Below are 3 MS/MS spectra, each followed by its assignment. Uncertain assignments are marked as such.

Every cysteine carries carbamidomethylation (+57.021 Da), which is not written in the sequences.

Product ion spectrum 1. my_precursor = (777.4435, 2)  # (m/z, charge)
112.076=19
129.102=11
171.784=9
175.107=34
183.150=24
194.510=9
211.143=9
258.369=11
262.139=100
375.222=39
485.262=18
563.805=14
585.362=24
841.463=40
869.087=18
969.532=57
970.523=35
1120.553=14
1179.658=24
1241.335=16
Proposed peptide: KELEEIVQPIISK[+27.9949]
Confidence: 35%
Also possible: none close
Fragment matches: 262.139 (y2), 969.532 (b8), 841.463 (b7), 375.222 (y3), 175.107 (y1), 183.150 (internal PI-CO), 1179.658 (b10), 585.362 (y5), 485.262 (b8(2+)), 211.143 (internal PI)

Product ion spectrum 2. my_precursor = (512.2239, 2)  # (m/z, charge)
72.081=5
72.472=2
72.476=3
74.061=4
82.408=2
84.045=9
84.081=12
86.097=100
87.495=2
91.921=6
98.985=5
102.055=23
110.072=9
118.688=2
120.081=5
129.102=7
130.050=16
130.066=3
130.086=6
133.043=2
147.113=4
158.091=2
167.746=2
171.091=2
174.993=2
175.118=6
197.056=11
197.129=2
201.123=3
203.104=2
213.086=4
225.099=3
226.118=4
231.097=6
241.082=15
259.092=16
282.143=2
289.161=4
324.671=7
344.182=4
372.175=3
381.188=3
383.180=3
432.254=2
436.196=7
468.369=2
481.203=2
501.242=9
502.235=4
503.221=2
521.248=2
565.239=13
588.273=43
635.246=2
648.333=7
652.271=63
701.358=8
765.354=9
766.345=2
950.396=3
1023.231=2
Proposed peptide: [+27.9949]-TEISEM[+15.9949]NR
Confidence: 85%
Also possible: none close
Precursor mass error: -0.6 ppm
Organism: Homo sapiens
Order taken from the database: none
Fragment matches: 86.097 (Imm-L/I), 652.271 (y5), 588.273 (y5-CH4SO), 102.055 (a1), 259.092 (b2), 130.050 (b1), 241.082 (b2-H2O), 565.239 (y4), 501.242 (y4-CH4SO), 84.045 (Imm-E-H2O), 765.354 (y6), 701.358 (y6-CH4SO), 436.196 (y3), 231.097 (a2), 175.118 (y1), 289.161 (y2), 344.182 (a3), 74.061 (Imm-T), 383.180 (y6(2+)), 201.123 (internal IS), 372.175 (b3), 635.246 (y5-NH3), 503.221 (precursor-H2O(2+)), 158.091 (y1-NH3)

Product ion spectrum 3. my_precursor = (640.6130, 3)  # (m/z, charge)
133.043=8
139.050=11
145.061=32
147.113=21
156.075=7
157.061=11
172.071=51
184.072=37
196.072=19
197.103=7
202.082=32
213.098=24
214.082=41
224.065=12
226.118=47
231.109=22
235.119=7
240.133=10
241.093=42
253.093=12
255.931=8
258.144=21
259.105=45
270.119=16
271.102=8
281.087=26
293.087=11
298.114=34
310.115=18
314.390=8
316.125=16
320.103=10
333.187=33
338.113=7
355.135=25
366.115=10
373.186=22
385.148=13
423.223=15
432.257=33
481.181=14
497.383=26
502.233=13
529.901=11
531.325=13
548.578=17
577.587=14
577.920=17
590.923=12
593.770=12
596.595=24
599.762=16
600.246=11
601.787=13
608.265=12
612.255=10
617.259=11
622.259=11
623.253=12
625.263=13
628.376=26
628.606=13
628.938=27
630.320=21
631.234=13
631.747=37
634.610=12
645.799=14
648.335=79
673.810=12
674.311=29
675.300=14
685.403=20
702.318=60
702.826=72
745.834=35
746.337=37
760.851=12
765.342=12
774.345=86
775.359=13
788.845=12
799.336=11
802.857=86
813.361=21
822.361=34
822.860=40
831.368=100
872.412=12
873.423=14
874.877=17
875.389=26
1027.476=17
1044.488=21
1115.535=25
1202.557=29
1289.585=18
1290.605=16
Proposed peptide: GSGGGGGSGGGGSGGGRGAGGEENK
Confidence: 90%
Also possible: none close
Precursor mass error: +3.0 ppm
Organism: Homo sapiens
Order taken from the database: G1-S2, G11-N24
Fragment matches: 831.368 (y21(2+)), 802.857 (y20(2+)), 774.345 (y19(2+)), 702.826 (y17(2+) iso1), 702.318 (y17(2+)), 172.071 (internal GGG), 259.105 (b4), 241.093 (b4-H2O), 822.860 (y21-NH3(2+)), 746.337 (y18(2+) iso1), 184.072 (b3-H2O), 745.834 (y18(2+)), 298.114 (b5-H2O), 822.361 (y21-H2O(2+)), 202.082 (b3), 145.061 (b2), 355.135 (b6-H2O), 231.109 (a4), 147.113 (y1), 1289.585 (y15), 316.125 (b5), 673.810 (y16(2+)), 765.342 (y19-H2O(2+)), 608.265 (y14-NH3(2+)), 634.610 (precursor-H2O(3+)), 600.246 (b18-NH3(2+))

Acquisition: In terms of species, the sample is from Homo sapiens. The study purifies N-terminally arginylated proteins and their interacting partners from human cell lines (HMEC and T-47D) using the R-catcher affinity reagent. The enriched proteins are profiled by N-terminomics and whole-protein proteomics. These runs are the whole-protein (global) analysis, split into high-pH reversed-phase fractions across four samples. Enzymatic digestion was performed using trypsin. The instrument in this experiment was Q Exactive; ions were fragmented by HCD.